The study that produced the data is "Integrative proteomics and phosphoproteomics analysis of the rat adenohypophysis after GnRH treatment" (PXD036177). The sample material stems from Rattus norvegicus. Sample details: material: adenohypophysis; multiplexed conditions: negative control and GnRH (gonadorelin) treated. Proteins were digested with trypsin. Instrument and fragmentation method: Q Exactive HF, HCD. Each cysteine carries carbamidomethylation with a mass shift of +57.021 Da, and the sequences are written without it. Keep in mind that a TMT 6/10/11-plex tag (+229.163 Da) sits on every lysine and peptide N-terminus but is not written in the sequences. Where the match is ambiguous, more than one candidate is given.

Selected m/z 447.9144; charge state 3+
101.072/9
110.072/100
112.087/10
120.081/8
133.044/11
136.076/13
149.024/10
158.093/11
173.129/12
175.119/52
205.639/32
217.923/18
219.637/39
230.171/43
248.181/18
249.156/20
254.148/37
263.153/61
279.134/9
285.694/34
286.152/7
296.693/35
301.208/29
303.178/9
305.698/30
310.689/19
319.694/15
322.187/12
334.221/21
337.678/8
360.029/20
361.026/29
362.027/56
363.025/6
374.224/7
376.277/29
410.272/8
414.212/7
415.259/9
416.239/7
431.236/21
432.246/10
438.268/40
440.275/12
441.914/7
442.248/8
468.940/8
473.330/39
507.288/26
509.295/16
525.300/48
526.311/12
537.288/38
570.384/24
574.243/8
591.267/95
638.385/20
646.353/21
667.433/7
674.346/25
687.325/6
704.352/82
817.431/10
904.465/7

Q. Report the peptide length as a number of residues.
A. Residues: 9.

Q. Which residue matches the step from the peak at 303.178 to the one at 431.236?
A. Between the peaks lies a gap of 128.058, matching glutamine (Q), for which the residue mass is 128.059.

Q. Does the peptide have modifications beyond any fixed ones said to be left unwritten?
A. No reportable modification.

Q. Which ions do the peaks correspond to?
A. 110.07 = H immonium; 591.27 = y4; 704.35 = y5; 263.15 = b3²⁺; 175.12 = y1; 525.30 = b3; 230.17 = tag ion; 438.27 = b2; 219.64 = b2²⁺; 254.15 = b3-H2O²⁺; 301.21 = b1; 507.29 = b3-H2O; 431.24 = y3; 638.39 = b4; 310.69 = b4-H2O²⁺; 319.69 = b4²⁺; 133.04 = C(cam) immonium; 158.09 = y1-NH3; 817.43 = y6; 112.09 = R-NH3 immonium; 303.18 = y2; 101.07 = Q immonium; 574.24 = y4-NH3; 410.27 = a2; 442.25 = p-H2O³⁺+i; 414.21 = y3-NH3; 286.15 = y2-NH3; 904.47 = y7; 441.91 = p-H2O³⁺; 687.33 = y5-NH3

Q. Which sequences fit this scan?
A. AHSLLCQQR (0.99)

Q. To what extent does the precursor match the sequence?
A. We calculate m/z 447.9135, so the error is +2.1 ppm.

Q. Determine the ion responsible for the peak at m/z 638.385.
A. m/z 638.385, ion b4, the first 4 residues (AHSL), charge 1+.